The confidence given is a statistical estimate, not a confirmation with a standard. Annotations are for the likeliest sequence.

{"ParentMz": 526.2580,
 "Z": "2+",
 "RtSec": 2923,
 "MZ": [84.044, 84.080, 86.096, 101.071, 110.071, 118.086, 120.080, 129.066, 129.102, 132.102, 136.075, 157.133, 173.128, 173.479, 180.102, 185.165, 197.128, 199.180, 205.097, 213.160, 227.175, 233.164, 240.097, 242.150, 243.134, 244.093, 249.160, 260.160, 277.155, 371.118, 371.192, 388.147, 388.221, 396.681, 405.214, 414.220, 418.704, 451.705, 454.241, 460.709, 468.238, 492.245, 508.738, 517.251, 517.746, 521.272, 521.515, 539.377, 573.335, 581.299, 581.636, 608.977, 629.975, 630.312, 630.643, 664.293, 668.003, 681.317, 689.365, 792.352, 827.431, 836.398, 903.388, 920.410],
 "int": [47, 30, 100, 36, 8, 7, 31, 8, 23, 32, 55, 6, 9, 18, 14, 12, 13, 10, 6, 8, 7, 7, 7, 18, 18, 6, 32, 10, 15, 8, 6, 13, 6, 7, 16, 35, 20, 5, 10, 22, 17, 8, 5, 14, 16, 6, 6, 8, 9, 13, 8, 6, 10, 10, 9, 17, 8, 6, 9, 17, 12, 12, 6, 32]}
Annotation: 132.102 (y(1)), 260.160 (y(2)), 388.221 (y(3)), 277.155 (b(2)), 405.214 (b(3)), 492.245 (b(4)), 664.293 (b(6)), 792.352 (b(7)), 920.410 (b(8)), 242.150 (y(2)-H2O), 243.134 (y(2)-NH3), 371.192 (y(3)-NH3), 903.388 (b(8)-NH3), 249.160 (a(2)), 517.251 (precursor-H2O²⁺), 517.746 (precursor-NH3²⁺), 388.147 (internal-QSGD), 84.044 (immonium Q-NH3), 86.096 (immonium L/I), 101.071 (immonium Q), 136.075 (immonium Y)
Sequences that fit:
1. YLQSGDQQL (high)
Formula: C45H70N12O17
Calculated monoisotopic mass: 1050.4982 Da
Precursor error: +3.1 ppm
Share of listed intensity explained: 51%
Protein match: Lysosomal cholesterol signaling protein (GPR155, Q7Z3F1)
Residues: 647-655
Protein's organism: Homo sapiens
Measured neutral mass: 1050.501 Da
Stretches of unproven order: Y1-L2, G5-D6

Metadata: The specimen is from Homo sapiens. Sample conditions: run type: fraction series; strain: SK-N-MC expressing HLA-A*02:01; material: cells; health: Ewing sarcoma; treatment: interferon gamma; dose: 100 IU/mL; time: 24 h; extract: HLA class I peptides (bb7.2 immunoprecipitation); fraction: 3. The peptides were analyzed without enzymatic digestion. Recorded with HCD fragmentation (instrument: Orbitrap Fusion).